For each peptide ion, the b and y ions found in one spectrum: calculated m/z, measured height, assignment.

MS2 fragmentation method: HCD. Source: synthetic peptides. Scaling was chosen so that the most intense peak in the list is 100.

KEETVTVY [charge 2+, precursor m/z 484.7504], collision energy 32
182.081  100 = y1, 258.145  6 = b2, 281.150  13 = y2
344.679  3 = b6 2+, 387.187  7 = b3, 488.235  15 = b4
587.304  19 = b5, 688.351  31 = b6, 787.420  16 = b7

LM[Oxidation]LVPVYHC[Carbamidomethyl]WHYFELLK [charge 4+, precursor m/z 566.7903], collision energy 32
147.113  38 = y1, 260.197  20 = y2, 261.127  59 = b2
373.281  12 = y3, 374.211  18 = b3, 473.279  21 = b4
475.261  5 = y7 2+, 478.233  4 = y10 3+, 502.324  11 = y4
568.300  2 = y8 2+, 597.961  100 = y13 3+, 630.984  5 = y14 3+
648.316  18 = y9 2+, 649.392  24 = y5, 716.845  32 = y10 2+
798.377  44 = y11 2+, 812.455  21 = y6, 847.911  14 = y12 2+
896.437  91 = y13 2+, 945.972  11 = y14 2+, 949.514  13 = y7
1135.594  4 = y8, 1295.624  8 = y9

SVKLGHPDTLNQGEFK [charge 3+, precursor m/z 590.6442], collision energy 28
147.113  12 = y1, 187.108  20 = b2, 294.181  29 = y2
311.687  6 = b6 2+, 315.203  2 = b3, 417.727  20 = b8 2+
423.224  2 = y3, 428.287  7 = b4, 468.251  6 = b9 2+
468.743  2 = y8 2+, 480.245  10 = y4, 485.308  2 = b5
524.793  4 = b10 2+, 574.783  90 = y10 2+, 581.814  7 = b11 2+
608.304  6 = y5, 622.367  52 = b6, 643.312  7 = y11 2+
645.844  7 = b12 2+, 671.823  15 = y12 2+, 674.354  4 = b13 2+
722.347  19 = y6, 728.365  40 = y13 2+, 738.876  12 = b14 2+
792.412  100 = y14 2+, 812.410  2 = b15 2+, 835.431  8 = y7
841.947  1 = y15 2+, 936.479  16 = y8, 1048.579  1 = b10
1051.505  8 = y9, 1148.558  20 = y10

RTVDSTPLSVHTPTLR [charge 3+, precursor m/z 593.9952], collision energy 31
175.119  14 = y1, 357.224  2 = b3, 362.709  48 = y6 2+
379.196  10 = b7 2+, 412.243  7 = y7 2+, 435.738  6 = b8 2+
455.759  14 = y8 2+, 472.251  26 = b4, 479.254  10 = b9 2+
486.303  92 = y4, 559.283  9 = b5, 560.827  23 = y10 2+
587.351  86 = y5, 597.317  37 = b11 2+, 647.841  30 = b12 2+
654.867  7 = y12 2+, 660.331  94 = b6, 724.410  100 = y6
823.478  19 = y7, 870.468  22 = b8, 910.510  44 = y8
957.500  32 = b9, 1023.595  10 = y9, 1056.568  62 = b10
1120.647  6 = y10